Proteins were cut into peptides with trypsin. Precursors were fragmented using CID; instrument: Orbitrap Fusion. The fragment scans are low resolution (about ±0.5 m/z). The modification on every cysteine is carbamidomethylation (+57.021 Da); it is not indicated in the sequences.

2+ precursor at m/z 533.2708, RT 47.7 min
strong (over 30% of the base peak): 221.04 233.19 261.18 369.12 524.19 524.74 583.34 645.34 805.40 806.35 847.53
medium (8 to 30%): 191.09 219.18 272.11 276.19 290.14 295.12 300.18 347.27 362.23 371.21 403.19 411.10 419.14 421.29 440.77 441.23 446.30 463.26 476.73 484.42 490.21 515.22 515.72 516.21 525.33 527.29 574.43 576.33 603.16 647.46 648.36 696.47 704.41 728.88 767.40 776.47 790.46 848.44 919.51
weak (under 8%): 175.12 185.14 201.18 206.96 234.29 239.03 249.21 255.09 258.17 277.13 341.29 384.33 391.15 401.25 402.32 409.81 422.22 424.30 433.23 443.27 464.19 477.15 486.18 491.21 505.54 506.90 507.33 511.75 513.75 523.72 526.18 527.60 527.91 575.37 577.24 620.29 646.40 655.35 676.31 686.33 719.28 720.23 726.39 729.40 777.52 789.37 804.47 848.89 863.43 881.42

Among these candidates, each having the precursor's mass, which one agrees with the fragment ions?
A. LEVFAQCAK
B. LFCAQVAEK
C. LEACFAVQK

Option B. Matched b and y ions per candidate: 5 for A, 14 for B and 2 for C.

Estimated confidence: confident, 99%
Annotation: 276.19 is y2; 347.27 is y3; 446.30 is y4; 574.43 is y5; 645.34 is y6; 805.40 is y7; 476.73 is y8^2; 261.18 is b2; 421.29 is b3; 620.29 is b5; 719.28 is b6; 790.46 is b7; 919.51 is b8; 258.17 is y2-18; 233.19 is a2; 403.19 is b3-18 or y7^2; 524.74 is prec-18^2; 422.22 is b3 13C; 646.40 is y6 13C; 806.35 is y7 13C